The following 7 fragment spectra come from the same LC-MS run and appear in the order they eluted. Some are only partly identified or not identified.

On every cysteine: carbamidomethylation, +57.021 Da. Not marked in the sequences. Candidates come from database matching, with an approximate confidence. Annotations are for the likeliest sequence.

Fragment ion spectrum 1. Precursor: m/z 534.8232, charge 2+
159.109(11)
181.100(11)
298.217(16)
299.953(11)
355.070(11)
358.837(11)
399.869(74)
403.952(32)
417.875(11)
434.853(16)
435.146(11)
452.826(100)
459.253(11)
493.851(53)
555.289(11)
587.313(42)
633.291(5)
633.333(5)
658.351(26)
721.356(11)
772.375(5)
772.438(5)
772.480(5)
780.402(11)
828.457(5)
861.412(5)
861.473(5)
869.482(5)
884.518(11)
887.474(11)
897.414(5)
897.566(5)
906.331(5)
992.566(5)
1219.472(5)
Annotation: y5 459.253, y7 587.313, y8 658.351, y10 884.518
Rank 1: AILLAGAPGTGK
Probability: 0.90
Precursor error: -1.9 ppm | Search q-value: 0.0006 | Residues the ladder does not order: A1-I2, G6-A7, P8-K12

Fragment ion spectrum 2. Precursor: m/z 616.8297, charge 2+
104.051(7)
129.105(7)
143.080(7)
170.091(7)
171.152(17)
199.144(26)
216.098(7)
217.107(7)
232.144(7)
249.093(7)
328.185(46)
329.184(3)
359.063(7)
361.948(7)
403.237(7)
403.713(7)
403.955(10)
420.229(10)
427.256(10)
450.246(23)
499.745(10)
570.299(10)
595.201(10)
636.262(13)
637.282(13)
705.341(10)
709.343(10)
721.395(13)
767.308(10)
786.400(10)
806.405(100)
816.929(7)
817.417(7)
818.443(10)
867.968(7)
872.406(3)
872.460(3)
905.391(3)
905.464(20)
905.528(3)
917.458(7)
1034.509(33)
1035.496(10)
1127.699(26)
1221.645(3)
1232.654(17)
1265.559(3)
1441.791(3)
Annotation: y6 709.343, y7 806.405, y7^2+ 403.713, y8 905.464, y9 1034.509, b2 199.144, b3 328.185, b4 427.256, a2 171.152, precursor 1232.654, int TN 216.098
Rank 1: VVEVPETNFAK
Probability: 0.90
Precursor error: -0.0 ppm | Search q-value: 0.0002 | Residues the ladder does not order: E6-K11

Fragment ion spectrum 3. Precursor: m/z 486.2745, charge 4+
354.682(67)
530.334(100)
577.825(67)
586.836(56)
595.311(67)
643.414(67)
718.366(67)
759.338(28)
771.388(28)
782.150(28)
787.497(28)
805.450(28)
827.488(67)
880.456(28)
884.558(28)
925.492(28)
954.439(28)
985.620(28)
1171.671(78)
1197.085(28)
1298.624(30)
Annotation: y5 530.334, y6 643.414, y8 884.558, y9 985.620, y10 1171.671, b8 771.388, y10-NH3^2+ 577.825, b6-H2O 595.311
Rank 1: EKIAGNASWTQLITGKPK
Probability: 0.90
Precursor error: +0.3 ppm | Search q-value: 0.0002 | Residues the ladder does not order: E1-S8, Q11-L12, T14-K18

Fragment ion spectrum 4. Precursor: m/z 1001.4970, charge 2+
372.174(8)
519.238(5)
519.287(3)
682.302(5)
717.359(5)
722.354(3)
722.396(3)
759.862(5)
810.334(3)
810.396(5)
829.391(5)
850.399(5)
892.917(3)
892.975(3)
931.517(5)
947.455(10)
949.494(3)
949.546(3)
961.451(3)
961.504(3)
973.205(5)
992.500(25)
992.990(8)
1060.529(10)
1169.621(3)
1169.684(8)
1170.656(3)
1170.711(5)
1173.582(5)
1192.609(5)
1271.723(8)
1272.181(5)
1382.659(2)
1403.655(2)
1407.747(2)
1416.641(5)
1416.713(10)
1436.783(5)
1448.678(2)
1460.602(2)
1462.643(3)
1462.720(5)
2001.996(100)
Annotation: y5 682.302, y8 1060.529, y9 1173.582, y11 1416.713, b3 372.174, b7 829.391, b10 1192.609, precursor-H2O^2+ 992.500, precursor-NH3^2+ 992.990
Rank 1: ELELTENLLHQYNTER
Probability: 0.90
Precursor error: -0.4 ppm | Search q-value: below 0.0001 | Residues the ladder does not order: E1-E3, L4-T5, E6-N7, L9-H10, Y12-R16

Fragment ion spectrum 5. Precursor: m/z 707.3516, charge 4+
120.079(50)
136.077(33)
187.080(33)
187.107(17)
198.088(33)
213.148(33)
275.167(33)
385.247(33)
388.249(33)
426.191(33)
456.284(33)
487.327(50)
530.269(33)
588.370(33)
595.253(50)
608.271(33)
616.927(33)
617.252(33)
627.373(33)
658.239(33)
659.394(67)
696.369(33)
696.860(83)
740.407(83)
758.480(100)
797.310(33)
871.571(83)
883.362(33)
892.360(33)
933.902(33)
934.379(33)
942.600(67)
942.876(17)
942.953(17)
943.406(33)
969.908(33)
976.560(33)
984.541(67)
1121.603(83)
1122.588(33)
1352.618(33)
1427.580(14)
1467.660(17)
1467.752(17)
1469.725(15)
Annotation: y3 275.167, y4 388.249, y5 487.327, y6 588.370, y8 758.480, y9 871.571, y10 942.600, b16^2+ 892.360, b16^3+ 595.253, b16-H2O^2+ 883.362, b17-H2O^2+ 933.902, b17-NH3^2+ 934.379, b18-NH3^2+ 969.908, a2 187.107, int TAIV 385.247, immonium Y 136.077
Rank 1: VDHELEAYHDAANCGTTAIVATVLAGK
Probability: 0.90
Precursor error: +4.2 ppm | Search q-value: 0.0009 | Residues the ladder does not order: V1-T16, V20-A21, A25-K27

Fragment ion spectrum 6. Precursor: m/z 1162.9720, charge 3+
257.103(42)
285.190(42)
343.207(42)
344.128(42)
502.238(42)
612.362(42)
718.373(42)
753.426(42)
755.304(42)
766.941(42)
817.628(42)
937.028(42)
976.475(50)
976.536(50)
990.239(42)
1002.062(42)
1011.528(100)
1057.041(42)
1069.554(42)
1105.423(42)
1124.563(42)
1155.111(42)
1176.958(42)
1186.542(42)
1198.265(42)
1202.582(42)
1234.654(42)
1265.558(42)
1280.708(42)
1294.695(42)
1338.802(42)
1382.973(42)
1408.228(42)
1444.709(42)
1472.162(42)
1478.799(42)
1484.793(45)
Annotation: y3 343.207, y10 1011.528, y13 1280.708, y15 1484.793, b6 612.362, b14^2+ 766.941, b18^2+ 1002.062, y28-H2O^2+ 1478.799
Rank 1: AALEKVPQIKPEEVDEILFGGVLQANVGQAPAR
Probability: 0.60
Alternative assignments: other [0.40]

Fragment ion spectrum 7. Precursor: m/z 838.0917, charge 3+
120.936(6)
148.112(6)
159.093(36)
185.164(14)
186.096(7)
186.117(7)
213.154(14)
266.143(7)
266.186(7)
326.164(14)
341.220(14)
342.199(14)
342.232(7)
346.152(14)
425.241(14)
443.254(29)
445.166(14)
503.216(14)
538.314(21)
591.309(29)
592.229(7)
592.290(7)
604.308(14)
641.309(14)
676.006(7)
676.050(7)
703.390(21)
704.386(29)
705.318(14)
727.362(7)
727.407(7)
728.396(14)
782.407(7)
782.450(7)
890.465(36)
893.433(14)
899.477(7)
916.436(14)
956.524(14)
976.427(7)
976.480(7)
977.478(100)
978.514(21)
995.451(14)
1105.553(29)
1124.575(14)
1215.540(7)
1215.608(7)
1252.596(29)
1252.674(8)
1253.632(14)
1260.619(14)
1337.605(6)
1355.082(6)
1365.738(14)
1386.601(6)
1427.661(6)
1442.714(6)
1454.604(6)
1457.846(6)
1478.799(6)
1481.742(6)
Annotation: y5 591.309, y6 704.386, y7 890.465, y8 977.478, y9 1105.553, y10 1252.596, b3 342.199, b4 443.254, b6 703.390, b4-H2O 425.241, b5-H2O 538.314, a2 185.164, int SNQD 445.166, immonium W 159.093
Rank 1: IVETIFSNQDLFQSWLTDLDK
Probability: 0.90
Precursor error: -0.0 ppm | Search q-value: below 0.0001 | Residues the ladder does not order: I1-E3, I5-F6, S7-L11, T17-K21

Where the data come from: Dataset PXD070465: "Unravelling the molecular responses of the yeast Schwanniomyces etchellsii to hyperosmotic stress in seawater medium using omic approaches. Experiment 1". Sample details: organism: Schwanniomyces etchellsii; strain: CECT 11406; material: yeast cells. The sample was digested using trypsin. Spectra were acquired on TripleTOF 6600+.